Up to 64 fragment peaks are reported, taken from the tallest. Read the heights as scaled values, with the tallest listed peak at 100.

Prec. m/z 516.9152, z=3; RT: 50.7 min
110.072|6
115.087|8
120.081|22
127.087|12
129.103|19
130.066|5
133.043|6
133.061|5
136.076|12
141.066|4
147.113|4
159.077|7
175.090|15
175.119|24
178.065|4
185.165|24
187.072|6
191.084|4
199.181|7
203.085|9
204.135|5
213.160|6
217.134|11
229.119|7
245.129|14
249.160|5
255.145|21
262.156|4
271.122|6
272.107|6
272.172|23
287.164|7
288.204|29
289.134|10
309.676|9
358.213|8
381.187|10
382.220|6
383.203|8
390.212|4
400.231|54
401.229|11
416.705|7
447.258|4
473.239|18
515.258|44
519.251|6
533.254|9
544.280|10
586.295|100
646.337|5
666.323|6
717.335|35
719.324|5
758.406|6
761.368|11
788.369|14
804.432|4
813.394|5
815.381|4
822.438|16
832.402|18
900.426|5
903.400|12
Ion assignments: 120.081 -> imm. F | 133.043 -> a1 | 159.077 -> internal-DA-CO | 175.090 -> internal-AM-CO | 175.119 -> y1 | 187.072 -> internal-DA | 203.085 -> internal-AM | 217.134 -> internal-PF-CO | 229.119 -> internal-LD | 245.129 -> internal-PF | 255.145 -> y2-NH3 | 271.122 -> b2-H2O | 272.107 -> b2-NH3 | 272.172 -> y2 | 289.134 -> b2 | 358.213 -> internal-PFL | 381.187 -> b6++ | 382.220 -> y3-H2O | 383.203 -> y3-NH3 | 400.231 -> y3 | 416.705 -> b7++ | 473.239 -> internal-PFLD | 515.258 -> y4 | 533.254 -> b4 | 544.280 -> internal-PFLDA | 586.295 -> y5 | 646.337 -> b5 | 717.335 -> y6 | 761.368 -> b6 | 788.369 -> y7 | 815.381 -> b7-NH3 | 832.402 -> b7 | 903.400 -> y8
Assignment: C(cam)KPFLDAMADQPR, very high
Modifications: carbamidomethylation on C1; Calculated mass: 1547.7225 Da; Matched intensity: 69%; Bonds covered: 10 of 12; Taxon: Paracoccus denitrificans; Order not shown by the fragments: C1-K2, P3-F4
Probable co-eluting peptide: MSFFEGSAR (2+, m/z 516.24): 390.212 -> y4 | 519.251 -> y5 | 666.323 -> y6 | 813.394 -> y7 | 900.426 -> y8

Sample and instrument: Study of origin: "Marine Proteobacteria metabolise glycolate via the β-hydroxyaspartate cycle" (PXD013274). Species of origin: Paracoccus denitrificans PD1222. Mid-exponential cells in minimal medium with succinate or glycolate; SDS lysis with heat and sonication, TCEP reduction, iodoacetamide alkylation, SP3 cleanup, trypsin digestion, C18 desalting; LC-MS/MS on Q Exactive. The proteins were cleaved with trypsin. The instrument in this experiment was Q Exactive.